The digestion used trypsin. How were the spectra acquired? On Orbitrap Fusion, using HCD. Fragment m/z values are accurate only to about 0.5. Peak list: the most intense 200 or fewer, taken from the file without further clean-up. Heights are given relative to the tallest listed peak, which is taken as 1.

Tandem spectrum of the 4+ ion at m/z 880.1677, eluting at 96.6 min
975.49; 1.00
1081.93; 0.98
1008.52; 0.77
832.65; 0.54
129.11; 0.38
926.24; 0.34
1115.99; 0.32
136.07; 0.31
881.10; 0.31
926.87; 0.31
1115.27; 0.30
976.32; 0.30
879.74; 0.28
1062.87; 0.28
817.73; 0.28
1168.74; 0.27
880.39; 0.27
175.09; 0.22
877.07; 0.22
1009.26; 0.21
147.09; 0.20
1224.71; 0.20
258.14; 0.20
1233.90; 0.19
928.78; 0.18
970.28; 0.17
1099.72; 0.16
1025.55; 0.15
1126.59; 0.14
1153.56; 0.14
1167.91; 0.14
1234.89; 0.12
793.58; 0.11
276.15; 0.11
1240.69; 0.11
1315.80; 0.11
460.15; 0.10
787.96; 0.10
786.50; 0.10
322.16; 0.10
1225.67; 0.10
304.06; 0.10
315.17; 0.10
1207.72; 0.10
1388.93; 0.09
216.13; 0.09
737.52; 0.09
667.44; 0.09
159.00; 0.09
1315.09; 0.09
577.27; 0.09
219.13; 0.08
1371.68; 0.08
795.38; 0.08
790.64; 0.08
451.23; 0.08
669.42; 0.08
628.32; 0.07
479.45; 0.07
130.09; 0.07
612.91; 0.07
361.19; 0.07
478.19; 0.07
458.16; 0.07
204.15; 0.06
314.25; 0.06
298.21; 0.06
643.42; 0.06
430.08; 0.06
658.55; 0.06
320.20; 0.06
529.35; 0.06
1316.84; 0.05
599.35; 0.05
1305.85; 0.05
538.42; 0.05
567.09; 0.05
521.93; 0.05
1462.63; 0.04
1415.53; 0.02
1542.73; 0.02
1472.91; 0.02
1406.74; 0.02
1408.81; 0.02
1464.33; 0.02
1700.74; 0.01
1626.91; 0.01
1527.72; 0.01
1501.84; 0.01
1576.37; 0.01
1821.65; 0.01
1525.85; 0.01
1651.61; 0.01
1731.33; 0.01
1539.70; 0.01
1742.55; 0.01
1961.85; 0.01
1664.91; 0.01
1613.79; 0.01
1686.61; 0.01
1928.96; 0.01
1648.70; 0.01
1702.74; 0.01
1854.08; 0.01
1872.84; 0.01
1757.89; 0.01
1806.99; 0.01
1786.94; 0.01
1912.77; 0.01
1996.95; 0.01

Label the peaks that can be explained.
y2 +KG 204.15, y5 +STS 479.45, y7 +ST 667.44, y8 +Q 795.38, y10 +ET 1025.55, y11 +K 1153.56, y12 +A 1224.71, y12 2+ 612.91, y13 2+ +L 669.42, y15 2+ +EL 790.64, y17 2+ +FE 928.78, y20 2+ +NDI 1099.72, y21 2+ +H 1167.91, y22 2+ +M 1233.90, y23 2+ +Y 1315.09, y24 2+ +F 1388.93, y24 3+ 926.24, y25 2+ +F 1462.63, y25 3+ 975.49, y27 3+ +YV 1062.87, y29 3+ +TG 1115.27, b2 +SS 175.09, b3 +T 276.15, b6 2+ +GYV 298.21, b16 2+ 970.28, y12-NH3 1207.72, b3-H2O 258.14, b4-H2O 315.17, b5-H2O 478.19, a2 147.09, a12 1406.74, b6-H2O or y11 2+ 577.27, y26 3+ or y10-NH3 1008.52, y28 3+ or b18-H2O 2+ 1081.93, imm Y 136.07, y12 isotope 1225.67

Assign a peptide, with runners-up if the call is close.
- SSTGYVFFYMHNDIFEELLAKETQSTSTSKG (99%)

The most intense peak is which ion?
The peak at m/z 975.49 is assigned to y25 3+, which represents the last 25 residues (FFYMHNDIFEELLAKETQSTSTSKG), charge 3+.

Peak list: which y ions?
y2, y5, y7, y8, y10, y11, y12, y13, y15, y17, y20, y21, y22, y23, y24, y25, y27 and y29.

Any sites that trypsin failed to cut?
2 left uncut: after K21 and K30.